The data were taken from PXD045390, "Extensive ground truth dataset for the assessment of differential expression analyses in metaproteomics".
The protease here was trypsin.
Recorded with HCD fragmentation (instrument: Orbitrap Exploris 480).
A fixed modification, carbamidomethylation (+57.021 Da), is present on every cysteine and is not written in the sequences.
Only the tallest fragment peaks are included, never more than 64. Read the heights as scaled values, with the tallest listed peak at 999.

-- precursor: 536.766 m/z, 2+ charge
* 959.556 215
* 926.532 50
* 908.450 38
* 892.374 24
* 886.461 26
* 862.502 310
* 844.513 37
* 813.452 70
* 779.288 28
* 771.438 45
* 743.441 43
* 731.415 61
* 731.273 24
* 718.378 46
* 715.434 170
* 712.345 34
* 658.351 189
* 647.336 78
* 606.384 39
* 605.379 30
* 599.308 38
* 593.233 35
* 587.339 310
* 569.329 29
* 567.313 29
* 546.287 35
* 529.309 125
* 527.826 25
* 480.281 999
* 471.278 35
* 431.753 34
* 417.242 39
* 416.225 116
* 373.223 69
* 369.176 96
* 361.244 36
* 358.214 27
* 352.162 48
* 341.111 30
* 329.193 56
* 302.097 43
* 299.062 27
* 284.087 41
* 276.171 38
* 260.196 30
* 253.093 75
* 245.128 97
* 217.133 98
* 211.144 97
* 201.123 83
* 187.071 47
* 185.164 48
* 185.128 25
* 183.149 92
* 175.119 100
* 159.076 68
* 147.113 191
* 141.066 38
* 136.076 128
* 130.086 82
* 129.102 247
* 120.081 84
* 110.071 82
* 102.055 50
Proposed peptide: EGDIEISGPR - 50% or EGDLEISGPR - 50%
I/L variants: identical fragment masses.
Observed mass: 1071.517 Da
Marked peaks (best match): 102.055 a1, 159.076 a2, 175.119 y1, 187.071 b2, 284.087 b3-H2O, 302.097 b3, 329.193 y3, 416.225 y4, 529.309 y5, 658.351 y6, 771.438 y7, 886.461 y8
Probable second peptide in the scan: IPFKPETLK (2+, m/z 536.82): 147.113 y1, 211.144 b2, 260.196 y2, 358.214 b3, 361.244 y3, 587.339 y5, 715.434 y6, 813.452 b7, 862.502 y7, 926.532 b8, 959.556 y8